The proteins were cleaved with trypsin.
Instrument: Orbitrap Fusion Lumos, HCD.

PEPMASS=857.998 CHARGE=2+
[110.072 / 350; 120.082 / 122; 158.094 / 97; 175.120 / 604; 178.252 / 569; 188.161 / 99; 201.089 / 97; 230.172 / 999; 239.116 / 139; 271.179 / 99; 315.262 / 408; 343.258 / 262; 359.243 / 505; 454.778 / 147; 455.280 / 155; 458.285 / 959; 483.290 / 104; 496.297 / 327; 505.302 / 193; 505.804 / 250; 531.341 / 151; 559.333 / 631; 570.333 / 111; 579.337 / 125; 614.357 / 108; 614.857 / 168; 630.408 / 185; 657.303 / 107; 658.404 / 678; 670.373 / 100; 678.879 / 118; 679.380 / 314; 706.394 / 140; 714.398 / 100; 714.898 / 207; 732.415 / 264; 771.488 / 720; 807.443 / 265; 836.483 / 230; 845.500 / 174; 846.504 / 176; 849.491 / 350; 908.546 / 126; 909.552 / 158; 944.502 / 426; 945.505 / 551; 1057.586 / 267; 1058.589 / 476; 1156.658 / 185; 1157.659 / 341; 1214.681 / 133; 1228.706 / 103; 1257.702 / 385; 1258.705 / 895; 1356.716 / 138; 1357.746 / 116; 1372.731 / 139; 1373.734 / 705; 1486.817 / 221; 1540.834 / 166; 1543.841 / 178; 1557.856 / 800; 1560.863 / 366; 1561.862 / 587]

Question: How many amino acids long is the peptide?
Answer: Residues: 13.

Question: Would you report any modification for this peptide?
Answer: Yes, it has a TMT 6/10/11-plex tag on the N-terminus.

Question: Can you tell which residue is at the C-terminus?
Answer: Arginine (R).

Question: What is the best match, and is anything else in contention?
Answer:
#1 (tmt)-LDTVLHTFAEAIR (prob. 0.99)

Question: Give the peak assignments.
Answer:
y1 +R 175.120
y3 +AI 359.243
y6 +FAE 706.394
y7 +T 807.443
y8 +H 944.502
y9 +L 1057.586
y11 +TV 1257.702
y12 +D 1372.731
b1 +(tmt)-L 343.258
b2 +D 458.285
b3 +T 559.333
b4 +V 658.404
b5 +L 771.488
b6 +H 908.546
b6^2+ 454.778
b7^2+ +T 505.302
b8 +F 1156.658
b9^2+ +A 614.357
b10^2+ +E 678.879
b11^2+ +A 714.398
y1-NH3 158.094
y2-NH3 271.179
b7-H2O^2+ 496.297
a1 315.262
a3 531.341
a4 630.408
internal AE 201.089
internal HT 239.116
immonium H 110.072
immonium F 120.082
whole tag 230.172
b6^2+ 13C 455.280

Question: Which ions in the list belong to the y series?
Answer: y1, y3, y6, y7, y8, y9, y11 and y12.

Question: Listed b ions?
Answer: b1, b2, b3, b4, b5, b6, b7, b8, b9, b10 and b11.

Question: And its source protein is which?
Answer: Methionine--tRNA ligase (metG, B8FY31), residues 439 to 451.